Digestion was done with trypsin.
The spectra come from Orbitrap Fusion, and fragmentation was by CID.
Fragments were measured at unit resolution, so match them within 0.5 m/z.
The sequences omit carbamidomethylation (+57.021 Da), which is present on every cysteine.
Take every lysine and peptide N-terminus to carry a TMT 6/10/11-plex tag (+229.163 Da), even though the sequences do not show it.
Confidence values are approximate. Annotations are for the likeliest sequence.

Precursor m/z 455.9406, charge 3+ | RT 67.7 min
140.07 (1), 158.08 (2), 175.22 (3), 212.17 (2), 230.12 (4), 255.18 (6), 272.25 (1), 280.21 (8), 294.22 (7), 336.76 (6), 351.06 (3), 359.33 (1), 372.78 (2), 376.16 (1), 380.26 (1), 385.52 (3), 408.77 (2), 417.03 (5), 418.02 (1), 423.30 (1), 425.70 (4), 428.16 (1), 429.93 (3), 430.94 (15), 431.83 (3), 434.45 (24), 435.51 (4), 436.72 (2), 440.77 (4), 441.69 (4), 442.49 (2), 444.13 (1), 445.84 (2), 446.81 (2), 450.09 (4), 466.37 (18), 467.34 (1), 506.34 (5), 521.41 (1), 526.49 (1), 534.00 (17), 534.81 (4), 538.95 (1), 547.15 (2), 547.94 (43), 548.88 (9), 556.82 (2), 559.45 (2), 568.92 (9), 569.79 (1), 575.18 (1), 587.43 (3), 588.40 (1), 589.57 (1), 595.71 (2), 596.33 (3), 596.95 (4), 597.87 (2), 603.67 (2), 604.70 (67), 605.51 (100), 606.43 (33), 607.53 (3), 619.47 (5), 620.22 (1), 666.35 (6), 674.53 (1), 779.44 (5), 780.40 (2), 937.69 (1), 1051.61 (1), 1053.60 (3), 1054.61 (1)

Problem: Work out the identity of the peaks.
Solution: 175.22 = y1; 255.18 = y2-NH3; 294.22 = b1^2+; 430.94 = b3^2+; 450.09 = prec-H2O^3+; 466.37 = b4^2+; 506.34 = y4; 547.94 = b5^2+; 587.43 = b1; 588.40 = b1 M+1; 596.33 = b6^2+; 666.35 = y5; 779.44 = y6; 780.40 = y6 M+1

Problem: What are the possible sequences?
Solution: KLCAYPR
Conf.: very high
Other contenders: none in contention

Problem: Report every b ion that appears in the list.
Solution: b1, b3, b4, b5 and b6.

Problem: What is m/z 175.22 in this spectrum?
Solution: The peak at m/z 175.22 belongs to y1, i.e. the last residue (R), charge 1+.

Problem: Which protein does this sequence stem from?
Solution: Testis-expressed protein 264 (TEX264, Q9Y6I9), residues 163 to 169.

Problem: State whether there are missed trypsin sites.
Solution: Missed after K1; count 1.